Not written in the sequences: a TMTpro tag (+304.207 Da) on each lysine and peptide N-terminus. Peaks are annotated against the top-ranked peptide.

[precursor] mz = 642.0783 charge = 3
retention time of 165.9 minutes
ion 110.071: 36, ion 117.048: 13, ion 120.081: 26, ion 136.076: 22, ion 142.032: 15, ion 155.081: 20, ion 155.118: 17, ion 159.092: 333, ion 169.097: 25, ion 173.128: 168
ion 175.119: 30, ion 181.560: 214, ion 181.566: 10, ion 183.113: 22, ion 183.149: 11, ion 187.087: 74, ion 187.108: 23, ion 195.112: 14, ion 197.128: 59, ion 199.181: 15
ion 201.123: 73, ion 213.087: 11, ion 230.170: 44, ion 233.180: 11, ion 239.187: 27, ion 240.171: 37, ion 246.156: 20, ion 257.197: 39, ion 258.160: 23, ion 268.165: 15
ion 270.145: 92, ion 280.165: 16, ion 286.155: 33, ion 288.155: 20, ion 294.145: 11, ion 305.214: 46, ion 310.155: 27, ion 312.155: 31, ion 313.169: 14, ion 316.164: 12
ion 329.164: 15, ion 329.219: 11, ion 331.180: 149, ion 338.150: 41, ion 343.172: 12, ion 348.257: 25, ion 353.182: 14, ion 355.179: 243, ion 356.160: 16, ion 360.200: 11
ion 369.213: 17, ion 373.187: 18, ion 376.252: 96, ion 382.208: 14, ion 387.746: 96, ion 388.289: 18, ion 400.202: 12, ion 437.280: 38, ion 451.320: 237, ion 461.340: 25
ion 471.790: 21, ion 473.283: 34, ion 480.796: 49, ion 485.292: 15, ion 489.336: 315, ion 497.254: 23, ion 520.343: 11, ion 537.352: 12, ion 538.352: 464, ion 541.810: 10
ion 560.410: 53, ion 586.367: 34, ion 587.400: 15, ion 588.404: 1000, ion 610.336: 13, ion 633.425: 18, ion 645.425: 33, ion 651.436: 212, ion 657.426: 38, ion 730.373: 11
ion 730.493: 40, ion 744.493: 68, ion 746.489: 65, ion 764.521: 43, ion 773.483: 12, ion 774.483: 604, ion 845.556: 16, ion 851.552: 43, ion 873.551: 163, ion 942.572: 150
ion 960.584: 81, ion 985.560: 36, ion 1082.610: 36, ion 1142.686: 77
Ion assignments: y1 (451.320), y2 (538.352), y3 (651.436), y4 (764.521), y5 (851.552), b1 (376.252), b2 (489.336), b3 (588.404), b4 (774.483), b5 (873.551), b6 (960.584), y2-H2O (520.343), y3-H2O (633.425), b6-H2O (942.572), b8-H2O (1142.686), a1 (348.257), a2 (461.340), a3 (560.410), a4 (746.489), a5 (845.556), internal VS-H2O (169.097), internal SL-CO (173.128), internal SL-H2O (183.113), internal VS (187.108), internal SL (201.123), internal VW-CO (258.160), internal SLS-H2O (270.145), internal VW (286.155), internal SLS (288.155), internal WVS-H2O (355.179), internal WVS (373.187), immonium W (159.092), cleaved tag (305.214)
Possible sequences:
1) ALVWVSLSLLSK: very high
Elemental formula: C79[13C]14H156N16[15N]4O22
Calculated monoisotopic mass: 1923.2054 Da
Error: +4.0 ppm
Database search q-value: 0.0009
Organism: Homo sapiens
Neutral mass: 1923.213 Da
Residues the ladder does not order: none

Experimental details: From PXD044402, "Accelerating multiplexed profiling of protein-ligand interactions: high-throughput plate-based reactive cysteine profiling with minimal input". The sample was prepared from Homo sapiens. The sample: strain: HEK293T; material: cell lysate; extract: DBIA-labelled cysteine peptides, streptavidin enrichment. Digestion protease: trypsin. Acquired on Orbitrap Eclipse with HCD.